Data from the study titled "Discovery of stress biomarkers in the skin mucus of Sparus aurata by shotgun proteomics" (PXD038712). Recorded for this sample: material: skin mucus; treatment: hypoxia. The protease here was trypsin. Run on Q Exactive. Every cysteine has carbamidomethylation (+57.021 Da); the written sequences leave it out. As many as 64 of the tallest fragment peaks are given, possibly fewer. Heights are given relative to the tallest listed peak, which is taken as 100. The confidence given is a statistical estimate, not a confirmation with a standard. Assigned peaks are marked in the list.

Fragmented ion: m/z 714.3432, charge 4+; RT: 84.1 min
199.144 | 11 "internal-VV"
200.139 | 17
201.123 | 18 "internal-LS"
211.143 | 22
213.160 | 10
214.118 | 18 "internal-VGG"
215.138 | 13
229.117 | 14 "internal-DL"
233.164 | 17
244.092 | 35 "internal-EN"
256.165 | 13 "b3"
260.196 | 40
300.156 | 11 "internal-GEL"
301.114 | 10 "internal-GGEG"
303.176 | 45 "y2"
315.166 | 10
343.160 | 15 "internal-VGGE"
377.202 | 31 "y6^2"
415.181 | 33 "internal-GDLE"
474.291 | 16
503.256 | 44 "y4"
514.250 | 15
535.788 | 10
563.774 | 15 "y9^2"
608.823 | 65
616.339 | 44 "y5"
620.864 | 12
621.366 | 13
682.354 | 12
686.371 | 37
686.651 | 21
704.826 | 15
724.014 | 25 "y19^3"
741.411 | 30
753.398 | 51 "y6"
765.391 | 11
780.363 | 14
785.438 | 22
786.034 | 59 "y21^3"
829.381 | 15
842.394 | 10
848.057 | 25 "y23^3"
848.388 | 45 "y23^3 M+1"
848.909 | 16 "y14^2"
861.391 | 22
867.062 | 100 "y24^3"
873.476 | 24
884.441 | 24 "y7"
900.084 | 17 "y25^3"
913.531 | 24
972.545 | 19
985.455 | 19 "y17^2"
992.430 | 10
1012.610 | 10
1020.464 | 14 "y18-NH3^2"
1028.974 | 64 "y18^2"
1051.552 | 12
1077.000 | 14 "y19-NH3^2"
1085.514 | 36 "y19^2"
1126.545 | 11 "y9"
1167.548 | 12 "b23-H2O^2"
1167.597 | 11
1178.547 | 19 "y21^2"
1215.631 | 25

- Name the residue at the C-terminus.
  R = arginine.

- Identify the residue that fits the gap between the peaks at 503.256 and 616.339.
  The gap amounts to 113.083; the matching residue is leucine or isoleucine (L/I) at residue mass 113.084.

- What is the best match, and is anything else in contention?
  GVVGGEGELSASDRGDLENQMHIAEQR
Certainty: near certain

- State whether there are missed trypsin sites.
  1: after R14.

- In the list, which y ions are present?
  y2, y4, y5, y6, y7, y9, y14, y17, y18, y19, y21, y23, y24 and y25.

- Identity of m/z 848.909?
  The peak at m/z 848.909 belongs to y14^2, i.e. the last 14 residues (RGDLENQMHIAEQR), charge 2+.